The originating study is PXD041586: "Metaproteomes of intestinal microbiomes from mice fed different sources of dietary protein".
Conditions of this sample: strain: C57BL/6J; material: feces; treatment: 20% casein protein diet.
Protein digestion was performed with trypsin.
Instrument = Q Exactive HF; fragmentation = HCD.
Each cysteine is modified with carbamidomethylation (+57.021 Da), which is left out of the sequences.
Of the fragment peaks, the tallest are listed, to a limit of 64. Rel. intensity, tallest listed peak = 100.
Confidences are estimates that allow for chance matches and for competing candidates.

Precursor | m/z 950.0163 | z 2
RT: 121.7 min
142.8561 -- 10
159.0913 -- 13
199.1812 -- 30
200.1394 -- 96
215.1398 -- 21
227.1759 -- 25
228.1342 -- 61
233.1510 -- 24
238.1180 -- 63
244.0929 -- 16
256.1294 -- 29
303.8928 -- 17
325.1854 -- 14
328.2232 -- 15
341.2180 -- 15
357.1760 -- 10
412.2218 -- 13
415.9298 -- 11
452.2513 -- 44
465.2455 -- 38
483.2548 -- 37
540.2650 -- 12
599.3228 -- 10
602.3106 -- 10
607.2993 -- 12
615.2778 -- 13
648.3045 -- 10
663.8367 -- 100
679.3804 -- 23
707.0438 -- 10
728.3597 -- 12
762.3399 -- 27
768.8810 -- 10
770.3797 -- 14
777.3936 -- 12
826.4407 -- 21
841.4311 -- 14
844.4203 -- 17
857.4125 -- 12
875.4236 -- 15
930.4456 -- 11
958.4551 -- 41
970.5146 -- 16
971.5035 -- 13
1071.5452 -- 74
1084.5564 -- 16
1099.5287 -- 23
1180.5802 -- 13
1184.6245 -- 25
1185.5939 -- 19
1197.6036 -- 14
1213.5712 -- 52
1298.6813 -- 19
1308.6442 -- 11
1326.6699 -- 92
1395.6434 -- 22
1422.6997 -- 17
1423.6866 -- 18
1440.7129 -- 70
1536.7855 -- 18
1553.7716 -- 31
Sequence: NLPSAPVFGNSIENILLT
Confidence: very high
Matched intensity: 59%
Protein: Sucrase-isomaltase, intestinal (Mgam, A0A571BF69)
Location: 131-148
Observed mass: 1898.018 Da
Specificity: one end was not made by the enzyme
Fragment assignments: internal IL-CO = 199.1812, a2+ = 200.1394, y2-H2O+ = 215.1398, internal IL = 227.1759, b2+ = 228.1342, y2+ = 233.1510, internal PSA-H2O = 238.1180, internal EN = 244.0929, internal PSA = 256.1294, b3+ = 325.1854, y3-H2O+ = 328.2232, internal NIL = 341.2180, internal IEN = 357.1760, b4+ = 412.2218, internal PSAPV = 452.2513, b5-H2O+ = 465.2455, b5+ = 483.2548, internal PSAPVF = 599.3228, b7+ = 679.3804, b8+ = 826.4407, b11+ = 1084.5564, b12-NH3+ = 1180.5802, b12+ = 1197.6036, a13+ = 1298.6813, b13-H2O+ = 1308.6442, b13+ = 1326.6699, b14-H2O+ = 1422.6997, b14-NH3+ = 1423.6866, b14+ = 1440.7129, b15-NH3+ = 1536.7855, b15+ = 1553.7716